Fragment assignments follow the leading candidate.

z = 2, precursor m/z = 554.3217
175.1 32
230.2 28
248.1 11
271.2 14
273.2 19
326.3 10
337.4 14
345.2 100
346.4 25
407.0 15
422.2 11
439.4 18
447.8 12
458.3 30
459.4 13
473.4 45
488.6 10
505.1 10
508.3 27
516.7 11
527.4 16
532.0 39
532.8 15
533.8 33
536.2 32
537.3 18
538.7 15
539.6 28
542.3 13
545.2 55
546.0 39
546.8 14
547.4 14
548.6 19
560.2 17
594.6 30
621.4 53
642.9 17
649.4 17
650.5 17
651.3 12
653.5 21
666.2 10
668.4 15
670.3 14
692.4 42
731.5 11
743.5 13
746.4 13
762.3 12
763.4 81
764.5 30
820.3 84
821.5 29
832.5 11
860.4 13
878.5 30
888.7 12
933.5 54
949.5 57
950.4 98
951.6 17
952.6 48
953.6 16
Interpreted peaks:
175.1	y1
763.4	y6
345.2	b1
508.3	b2
621.4	b3
692.4	b4
820.3	b5
933.5	b6
271.2	y2-NH3
746.4	y6-NH3
545.2	p-H2O^2+
764.5	y6 isotope
821.5	b5 isotope
Peptide candidates:
  (+229.16)-DYLAQIR 95%
Chemical formula: C47[13C]4H83N12[15N]O14; Calculated mass: 1106.6287 Da; Precursor error: +0.1 ppm; Bonds covered: 6 of 6; Species: Homo sapiens

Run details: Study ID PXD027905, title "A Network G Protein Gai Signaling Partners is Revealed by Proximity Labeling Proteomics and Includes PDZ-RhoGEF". The sample derives from Homo sapiens. Protein cleavage by trypsin. Tandem mass spectra were obtained on Orbitrap Fusion by means of CID fragmentation. Fragments were measured at unit resolution, so match them within 0.5 m/z.